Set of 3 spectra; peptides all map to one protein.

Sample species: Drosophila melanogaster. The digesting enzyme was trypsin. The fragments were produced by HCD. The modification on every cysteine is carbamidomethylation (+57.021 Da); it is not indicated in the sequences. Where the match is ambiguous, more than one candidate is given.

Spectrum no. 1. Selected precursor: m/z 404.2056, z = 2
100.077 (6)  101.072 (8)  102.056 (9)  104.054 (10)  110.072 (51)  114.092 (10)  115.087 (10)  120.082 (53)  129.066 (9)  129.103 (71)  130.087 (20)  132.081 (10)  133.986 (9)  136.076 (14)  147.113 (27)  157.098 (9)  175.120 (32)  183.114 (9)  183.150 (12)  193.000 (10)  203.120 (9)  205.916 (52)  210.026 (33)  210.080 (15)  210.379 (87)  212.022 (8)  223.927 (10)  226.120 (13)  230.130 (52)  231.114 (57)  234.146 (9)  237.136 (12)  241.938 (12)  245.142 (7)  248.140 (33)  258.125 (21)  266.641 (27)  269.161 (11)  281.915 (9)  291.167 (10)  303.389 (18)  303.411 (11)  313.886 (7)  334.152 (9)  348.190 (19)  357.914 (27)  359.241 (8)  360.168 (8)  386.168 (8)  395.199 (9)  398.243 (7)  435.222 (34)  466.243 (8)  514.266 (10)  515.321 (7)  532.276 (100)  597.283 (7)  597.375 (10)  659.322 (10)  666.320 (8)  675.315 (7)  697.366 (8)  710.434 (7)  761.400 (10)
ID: QFPSGGSK (near certain)
Fragment matches:
  101.072 a(1)
  120.082 immonium F
  129.103 y(1)-H2O
  130.087 y(1)-NH3
  147.113 y(1)
  234.146 y(2)
  248.140 a(2)
  258.125 b(2)-H2O
  266.641 y(6) 2+
  291.167 y(3)
  348.190 y(4)
  386.168 internal PSGGS
  395.199 precursor-H2O 2+
  435.222 y(5)
  514.266 y(6)-H2O
  532.276 y(6)

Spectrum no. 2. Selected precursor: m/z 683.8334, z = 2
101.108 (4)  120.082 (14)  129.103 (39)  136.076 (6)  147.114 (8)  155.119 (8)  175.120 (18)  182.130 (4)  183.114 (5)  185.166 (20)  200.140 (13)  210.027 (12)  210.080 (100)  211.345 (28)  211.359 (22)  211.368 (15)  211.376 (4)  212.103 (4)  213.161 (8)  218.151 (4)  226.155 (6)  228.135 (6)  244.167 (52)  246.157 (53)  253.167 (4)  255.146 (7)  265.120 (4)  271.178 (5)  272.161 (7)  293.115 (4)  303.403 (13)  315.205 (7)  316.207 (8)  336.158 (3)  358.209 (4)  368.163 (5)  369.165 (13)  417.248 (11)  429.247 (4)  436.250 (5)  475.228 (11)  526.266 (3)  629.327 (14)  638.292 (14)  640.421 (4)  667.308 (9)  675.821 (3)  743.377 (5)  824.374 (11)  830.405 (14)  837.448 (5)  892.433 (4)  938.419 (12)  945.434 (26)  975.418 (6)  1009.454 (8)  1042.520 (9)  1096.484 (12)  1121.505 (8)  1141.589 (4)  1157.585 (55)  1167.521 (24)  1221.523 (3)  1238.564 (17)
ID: KAASANWYGGDAR (near certain)
Fragment matches:
  101.108 a(1)
  136.076 immonium Y
  175.120 y(1)
  182.130 b(2)-H2O
  183.114 b(2)-NH3
  200.140 b(2)
  246.157 y(2)
  253.167 b(3)-H2O
  271.178 b(3)
  358.209 b(4)
  429.247 b(5)
  475.228 y(5)
  526.266 b(6)-NH3
  638.292 y(6)
  824.374 y(7)
  892.433 b(8)
  938.419 y(8)
  1009.454 y(9)
  1096.484 y(10)
  1121.505 b(11)
  1167.521 y(11)
  1221.523 y(12)-NH3
  1238.564 y(12)

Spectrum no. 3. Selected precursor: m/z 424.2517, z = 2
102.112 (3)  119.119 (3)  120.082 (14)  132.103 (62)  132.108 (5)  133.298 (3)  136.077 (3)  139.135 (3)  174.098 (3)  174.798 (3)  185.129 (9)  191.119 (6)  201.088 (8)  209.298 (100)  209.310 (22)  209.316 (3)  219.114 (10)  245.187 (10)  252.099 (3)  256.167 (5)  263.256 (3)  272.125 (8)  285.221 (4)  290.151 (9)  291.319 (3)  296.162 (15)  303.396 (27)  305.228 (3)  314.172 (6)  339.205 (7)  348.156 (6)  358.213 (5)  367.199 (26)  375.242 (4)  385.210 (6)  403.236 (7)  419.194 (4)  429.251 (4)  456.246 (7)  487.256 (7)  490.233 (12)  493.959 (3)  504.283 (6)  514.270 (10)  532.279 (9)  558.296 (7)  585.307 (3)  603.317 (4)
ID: EALAFAIL (near certain)
Fragment matches:
  120.082 immonium F
  132.103 y(1)
  201.088 b(2)
  245.187 y(2)
  256.167 internal ALA
  290.151 internal AFA
  296.162 b(3)-H2O
  314.172 b(3)
  367.199 b(4)-H2O
  385.210 b(4)
  403.236 internal ALAF
  504.283 a(5)
  514.270 b(5)-H2O
  532.279 b(5)
  585.307 b(6)-H2O
  603.317 b(6)

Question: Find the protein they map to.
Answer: AT02348p (UQCR-C2, Q9VV75).

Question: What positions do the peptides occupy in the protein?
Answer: QFPSGGSK (229-236), KAASANWYGGDAR (236-248), EALAFAIL (272-279).

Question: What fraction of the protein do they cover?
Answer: Of 440 residues, they cover 28 (6%).